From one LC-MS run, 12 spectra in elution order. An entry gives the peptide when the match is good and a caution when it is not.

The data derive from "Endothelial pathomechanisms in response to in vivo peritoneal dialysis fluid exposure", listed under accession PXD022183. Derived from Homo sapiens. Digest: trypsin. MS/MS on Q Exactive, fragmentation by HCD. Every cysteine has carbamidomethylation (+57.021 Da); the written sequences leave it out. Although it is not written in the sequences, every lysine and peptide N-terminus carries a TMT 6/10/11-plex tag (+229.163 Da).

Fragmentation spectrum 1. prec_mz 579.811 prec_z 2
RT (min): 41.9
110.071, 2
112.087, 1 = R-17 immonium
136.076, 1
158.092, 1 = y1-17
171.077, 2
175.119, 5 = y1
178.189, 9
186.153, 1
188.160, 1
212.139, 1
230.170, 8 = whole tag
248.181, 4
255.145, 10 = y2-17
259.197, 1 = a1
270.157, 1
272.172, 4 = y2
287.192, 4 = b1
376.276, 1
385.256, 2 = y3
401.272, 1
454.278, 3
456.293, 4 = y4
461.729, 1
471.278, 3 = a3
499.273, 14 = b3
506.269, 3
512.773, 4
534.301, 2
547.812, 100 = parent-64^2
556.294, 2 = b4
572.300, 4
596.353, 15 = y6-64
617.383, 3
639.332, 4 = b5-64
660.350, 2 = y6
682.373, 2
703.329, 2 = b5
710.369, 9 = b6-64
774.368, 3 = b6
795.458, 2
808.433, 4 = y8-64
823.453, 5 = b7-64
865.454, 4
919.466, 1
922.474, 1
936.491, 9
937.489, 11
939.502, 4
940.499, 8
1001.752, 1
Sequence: GPDGM(ox)ALPR
Confidence: very high, 99%
Matched intensity: 69% | Taxon: Homo sapiens

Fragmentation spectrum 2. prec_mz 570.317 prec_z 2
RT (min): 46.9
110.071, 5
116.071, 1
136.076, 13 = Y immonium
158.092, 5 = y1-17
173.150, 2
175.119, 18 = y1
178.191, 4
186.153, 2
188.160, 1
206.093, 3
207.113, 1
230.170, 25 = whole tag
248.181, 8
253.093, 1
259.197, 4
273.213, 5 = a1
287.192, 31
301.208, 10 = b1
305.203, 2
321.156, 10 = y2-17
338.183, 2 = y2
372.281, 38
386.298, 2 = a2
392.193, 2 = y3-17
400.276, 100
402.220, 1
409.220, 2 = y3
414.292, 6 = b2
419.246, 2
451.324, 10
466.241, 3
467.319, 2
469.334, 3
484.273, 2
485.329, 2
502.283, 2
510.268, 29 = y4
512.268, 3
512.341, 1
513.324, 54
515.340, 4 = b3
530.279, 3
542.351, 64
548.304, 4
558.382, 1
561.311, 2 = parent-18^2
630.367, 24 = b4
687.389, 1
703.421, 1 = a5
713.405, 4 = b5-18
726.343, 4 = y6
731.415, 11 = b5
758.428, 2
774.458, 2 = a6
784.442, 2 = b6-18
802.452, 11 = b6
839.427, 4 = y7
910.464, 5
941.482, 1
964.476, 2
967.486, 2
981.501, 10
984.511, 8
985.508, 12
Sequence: AITDTAYR
Confidence: very high, 99%
Matched intensity: 33% | Taxon: Homo sapiens

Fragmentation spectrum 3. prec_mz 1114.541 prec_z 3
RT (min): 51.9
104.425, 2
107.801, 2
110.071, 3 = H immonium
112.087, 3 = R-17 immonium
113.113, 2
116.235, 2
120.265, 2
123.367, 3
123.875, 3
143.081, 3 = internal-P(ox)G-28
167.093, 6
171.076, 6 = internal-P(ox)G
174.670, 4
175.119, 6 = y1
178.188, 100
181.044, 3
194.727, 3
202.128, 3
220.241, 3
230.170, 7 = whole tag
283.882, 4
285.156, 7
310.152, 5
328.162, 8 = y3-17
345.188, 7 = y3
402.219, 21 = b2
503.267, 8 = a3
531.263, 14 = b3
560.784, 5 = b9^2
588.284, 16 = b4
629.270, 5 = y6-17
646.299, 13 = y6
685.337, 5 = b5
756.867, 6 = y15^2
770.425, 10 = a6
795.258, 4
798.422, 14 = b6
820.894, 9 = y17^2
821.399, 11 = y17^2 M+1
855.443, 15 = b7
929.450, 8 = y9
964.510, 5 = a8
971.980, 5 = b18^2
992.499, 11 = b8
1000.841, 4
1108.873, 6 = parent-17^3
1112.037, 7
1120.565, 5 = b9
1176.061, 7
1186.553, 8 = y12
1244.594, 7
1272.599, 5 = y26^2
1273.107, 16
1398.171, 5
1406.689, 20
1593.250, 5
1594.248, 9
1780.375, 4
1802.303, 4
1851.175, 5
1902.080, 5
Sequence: GDEGPIGHQGPIGQEGAP(ox)GRP(ox)GSP(ox)GLP(ox)GMP(ox)GR
Confidence: moderate, 70%
Other candidates: GDEGPIGHQGPIGQEGAP(ox)GRP(ox)GSP(ox)GLPGM(ox)P(ox)GR, very low, 5%

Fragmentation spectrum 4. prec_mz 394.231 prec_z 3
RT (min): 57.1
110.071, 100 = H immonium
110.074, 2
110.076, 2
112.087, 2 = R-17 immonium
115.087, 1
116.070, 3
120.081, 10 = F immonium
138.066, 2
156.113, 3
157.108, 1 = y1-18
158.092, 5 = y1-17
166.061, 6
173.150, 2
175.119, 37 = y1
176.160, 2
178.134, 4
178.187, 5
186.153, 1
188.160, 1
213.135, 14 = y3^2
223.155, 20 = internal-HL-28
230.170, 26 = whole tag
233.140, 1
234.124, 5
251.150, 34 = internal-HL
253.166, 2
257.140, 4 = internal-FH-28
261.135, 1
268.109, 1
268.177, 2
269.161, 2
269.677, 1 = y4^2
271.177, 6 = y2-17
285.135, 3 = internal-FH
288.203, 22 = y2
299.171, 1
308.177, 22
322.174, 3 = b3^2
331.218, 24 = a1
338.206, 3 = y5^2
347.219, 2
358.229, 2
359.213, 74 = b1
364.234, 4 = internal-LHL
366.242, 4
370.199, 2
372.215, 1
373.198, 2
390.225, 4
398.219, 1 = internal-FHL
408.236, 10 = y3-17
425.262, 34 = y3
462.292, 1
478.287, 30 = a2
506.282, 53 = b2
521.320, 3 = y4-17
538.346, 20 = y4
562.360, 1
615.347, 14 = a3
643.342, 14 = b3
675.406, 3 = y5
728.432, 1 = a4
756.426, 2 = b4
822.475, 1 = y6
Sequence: EFHLHLR
Confidence: very high, 99%
Matched intensity: 86%

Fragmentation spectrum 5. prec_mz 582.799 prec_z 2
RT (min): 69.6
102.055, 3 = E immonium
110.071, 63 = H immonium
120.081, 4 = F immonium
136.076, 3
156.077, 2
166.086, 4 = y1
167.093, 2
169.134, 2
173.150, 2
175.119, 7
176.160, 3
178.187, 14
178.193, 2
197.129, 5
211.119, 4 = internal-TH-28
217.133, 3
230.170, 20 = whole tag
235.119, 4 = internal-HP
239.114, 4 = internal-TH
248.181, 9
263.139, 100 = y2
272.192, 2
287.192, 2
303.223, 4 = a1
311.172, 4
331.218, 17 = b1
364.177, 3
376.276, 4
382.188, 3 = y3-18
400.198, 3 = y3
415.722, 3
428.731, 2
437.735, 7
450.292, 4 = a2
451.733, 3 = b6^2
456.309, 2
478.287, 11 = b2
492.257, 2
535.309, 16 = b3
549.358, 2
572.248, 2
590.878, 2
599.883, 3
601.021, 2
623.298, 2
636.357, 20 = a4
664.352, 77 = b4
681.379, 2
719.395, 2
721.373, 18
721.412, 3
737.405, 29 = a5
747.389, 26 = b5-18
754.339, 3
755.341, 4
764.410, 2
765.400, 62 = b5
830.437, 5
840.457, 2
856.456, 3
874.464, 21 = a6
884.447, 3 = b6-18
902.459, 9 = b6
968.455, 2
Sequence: TFGETHPF
Confidence: very high, 99%
Matched intensity: 78% | Taxon: Homo sapiens

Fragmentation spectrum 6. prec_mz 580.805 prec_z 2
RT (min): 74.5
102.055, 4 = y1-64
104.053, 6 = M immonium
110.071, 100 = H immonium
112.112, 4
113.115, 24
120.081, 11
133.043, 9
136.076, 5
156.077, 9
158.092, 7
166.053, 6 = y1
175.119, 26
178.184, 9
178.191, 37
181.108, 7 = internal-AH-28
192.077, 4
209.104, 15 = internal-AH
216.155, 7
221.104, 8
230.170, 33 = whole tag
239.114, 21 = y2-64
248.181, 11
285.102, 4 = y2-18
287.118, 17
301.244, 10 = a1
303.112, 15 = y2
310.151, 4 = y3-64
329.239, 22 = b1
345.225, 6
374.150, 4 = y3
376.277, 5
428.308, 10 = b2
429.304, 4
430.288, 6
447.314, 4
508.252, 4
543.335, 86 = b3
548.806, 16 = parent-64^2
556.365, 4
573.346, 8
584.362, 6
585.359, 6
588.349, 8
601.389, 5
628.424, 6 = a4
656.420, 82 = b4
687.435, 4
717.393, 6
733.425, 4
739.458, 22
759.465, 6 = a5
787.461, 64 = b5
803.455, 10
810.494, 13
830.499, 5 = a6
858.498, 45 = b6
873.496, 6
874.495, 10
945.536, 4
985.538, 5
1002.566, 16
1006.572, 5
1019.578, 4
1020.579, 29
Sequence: VVDLMAHM(ox)
Confidence: high, 95%
Matched intensity: 60% | Taxon: Homo sapiens

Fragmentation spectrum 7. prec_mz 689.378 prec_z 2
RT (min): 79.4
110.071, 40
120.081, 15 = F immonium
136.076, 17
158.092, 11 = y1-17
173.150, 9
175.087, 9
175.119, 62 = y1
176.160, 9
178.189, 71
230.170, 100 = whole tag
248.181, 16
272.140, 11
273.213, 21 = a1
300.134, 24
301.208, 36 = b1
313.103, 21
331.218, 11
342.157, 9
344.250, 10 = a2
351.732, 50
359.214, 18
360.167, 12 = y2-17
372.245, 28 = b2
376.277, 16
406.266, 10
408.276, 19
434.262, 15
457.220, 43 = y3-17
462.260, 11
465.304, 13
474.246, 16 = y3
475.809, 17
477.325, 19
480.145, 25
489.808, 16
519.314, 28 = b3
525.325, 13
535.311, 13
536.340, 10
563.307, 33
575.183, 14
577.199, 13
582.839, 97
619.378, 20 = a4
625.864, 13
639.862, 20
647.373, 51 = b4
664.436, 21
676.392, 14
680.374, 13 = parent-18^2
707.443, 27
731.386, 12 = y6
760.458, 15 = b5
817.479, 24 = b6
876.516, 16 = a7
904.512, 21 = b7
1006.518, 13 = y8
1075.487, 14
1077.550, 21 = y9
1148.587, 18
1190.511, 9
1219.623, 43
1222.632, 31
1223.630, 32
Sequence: AAFQLGSPW(ox)R
Confidence: moderate, 65%
Other candidates: AAFQLGSP(ox)WR, very low, 10%

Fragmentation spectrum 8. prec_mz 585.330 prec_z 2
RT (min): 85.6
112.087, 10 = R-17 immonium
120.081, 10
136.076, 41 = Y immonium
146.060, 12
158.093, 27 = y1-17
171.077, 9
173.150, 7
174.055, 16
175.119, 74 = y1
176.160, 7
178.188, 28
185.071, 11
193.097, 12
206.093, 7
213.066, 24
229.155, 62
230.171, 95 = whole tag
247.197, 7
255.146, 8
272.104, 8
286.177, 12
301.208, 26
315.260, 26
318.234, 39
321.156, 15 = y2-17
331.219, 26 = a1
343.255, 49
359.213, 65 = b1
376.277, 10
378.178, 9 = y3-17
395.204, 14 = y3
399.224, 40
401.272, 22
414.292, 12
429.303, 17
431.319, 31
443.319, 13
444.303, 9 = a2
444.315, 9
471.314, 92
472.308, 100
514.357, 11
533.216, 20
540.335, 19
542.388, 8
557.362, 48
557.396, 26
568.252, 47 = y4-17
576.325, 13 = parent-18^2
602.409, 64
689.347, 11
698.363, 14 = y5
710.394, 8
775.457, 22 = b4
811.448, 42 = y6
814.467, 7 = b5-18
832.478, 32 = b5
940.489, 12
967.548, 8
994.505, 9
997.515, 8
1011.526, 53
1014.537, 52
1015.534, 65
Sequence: ELLW(kyn)GYR
Confidence: high, 90%
Matched intensity: 33%

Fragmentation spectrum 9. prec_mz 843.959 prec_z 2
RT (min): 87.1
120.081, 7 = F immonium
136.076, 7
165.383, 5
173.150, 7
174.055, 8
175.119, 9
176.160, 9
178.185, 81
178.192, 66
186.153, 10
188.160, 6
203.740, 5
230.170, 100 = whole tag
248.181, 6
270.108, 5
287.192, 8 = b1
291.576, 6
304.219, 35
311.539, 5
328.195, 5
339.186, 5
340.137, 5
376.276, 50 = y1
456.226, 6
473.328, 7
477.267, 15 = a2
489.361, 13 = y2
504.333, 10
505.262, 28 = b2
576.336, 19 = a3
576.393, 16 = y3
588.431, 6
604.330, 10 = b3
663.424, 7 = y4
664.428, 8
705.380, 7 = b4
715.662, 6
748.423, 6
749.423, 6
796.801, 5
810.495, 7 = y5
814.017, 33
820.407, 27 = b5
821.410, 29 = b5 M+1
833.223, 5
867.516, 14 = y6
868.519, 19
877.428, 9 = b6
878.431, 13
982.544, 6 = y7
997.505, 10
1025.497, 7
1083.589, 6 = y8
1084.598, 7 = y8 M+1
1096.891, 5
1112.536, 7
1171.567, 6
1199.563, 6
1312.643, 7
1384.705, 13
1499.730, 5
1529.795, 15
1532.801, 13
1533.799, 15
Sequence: GW(diox)VTDGFSSLK
Confidence: high, 90%
Matched intensity: 42% | Taxon: Homo sapiens

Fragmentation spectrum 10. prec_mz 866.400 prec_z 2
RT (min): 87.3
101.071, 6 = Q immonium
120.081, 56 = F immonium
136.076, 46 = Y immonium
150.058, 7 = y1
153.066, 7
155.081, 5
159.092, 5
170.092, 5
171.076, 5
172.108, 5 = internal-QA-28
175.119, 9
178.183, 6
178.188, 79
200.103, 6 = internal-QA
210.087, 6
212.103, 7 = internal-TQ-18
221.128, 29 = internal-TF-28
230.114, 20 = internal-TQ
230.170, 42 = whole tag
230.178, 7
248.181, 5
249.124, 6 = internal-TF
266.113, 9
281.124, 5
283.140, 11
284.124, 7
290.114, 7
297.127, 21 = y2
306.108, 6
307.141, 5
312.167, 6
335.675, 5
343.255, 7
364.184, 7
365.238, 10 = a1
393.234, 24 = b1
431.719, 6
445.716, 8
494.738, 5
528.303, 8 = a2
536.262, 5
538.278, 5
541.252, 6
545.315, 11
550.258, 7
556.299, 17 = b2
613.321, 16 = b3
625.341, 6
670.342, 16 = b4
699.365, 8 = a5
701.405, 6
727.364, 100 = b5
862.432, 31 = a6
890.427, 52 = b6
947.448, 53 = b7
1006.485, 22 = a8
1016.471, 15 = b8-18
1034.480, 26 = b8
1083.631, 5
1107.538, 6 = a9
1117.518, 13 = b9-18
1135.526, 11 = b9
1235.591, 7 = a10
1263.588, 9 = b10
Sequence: YYGGGYGSTQATFM
Confidence: very high, 99%
Matched intensity: 71%

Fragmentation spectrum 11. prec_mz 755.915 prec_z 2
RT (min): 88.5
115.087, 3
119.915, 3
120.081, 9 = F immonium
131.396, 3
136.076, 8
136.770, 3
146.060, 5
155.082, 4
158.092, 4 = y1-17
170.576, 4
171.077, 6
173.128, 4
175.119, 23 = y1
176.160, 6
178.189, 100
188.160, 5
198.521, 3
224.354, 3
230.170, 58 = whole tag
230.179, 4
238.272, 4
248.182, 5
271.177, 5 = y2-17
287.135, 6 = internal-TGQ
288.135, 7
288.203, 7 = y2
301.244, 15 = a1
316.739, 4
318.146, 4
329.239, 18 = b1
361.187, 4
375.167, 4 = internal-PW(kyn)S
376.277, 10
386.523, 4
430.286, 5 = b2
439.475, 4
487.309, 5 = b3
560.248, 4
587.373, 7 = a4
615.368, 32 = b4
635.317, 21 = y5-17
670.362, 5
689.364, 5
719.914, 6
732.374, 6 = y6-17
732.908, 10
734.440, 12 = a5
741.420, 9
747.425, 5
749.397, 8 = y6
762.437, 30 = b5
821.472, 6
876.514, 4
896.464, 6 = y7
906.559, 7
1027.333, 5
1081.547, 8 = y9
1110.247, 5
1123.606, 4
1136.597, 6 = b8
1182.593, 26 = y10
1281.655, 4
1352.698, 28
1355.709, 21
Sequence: VTGQFPW(kyn)SSLR
Confidence: high, 85%
Matched intensity: 48% | Taxon: Homo sapiens

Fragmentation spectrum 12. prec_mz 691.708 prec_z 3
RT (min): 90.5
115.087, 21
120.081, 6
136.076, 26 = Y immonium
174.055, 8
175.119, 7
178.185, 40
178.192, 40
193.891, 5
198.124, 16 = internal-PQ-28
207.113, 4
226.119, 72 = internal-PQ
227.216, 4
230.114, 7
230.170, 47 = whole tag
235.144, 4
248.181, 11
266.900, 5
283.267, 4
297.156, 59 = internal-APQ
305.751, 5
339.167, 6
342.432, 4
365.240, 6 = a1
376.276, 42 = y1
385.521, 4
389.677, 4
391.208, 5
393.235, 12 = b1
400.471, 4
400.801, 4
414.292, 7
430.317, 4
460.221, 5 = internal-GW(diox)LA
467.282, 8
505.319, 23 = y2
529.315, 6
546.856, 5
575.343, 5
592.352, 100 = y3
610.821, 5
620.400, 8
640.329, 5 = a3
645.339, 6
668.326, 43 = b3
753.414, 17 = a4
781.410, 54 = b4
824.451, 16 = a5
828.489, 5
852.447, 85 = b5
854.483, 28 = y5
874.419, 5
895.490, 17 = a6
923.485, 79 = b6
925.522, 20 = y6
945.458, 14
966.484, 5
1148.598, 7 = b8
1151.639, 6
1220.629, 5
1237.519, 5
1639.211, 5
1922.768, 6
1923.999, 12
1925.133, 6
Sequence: YGW(diox)LAAPQAYVSEK
Confidence: high, 90%
Matched intensity: 70% | Taxon: Homo sapiens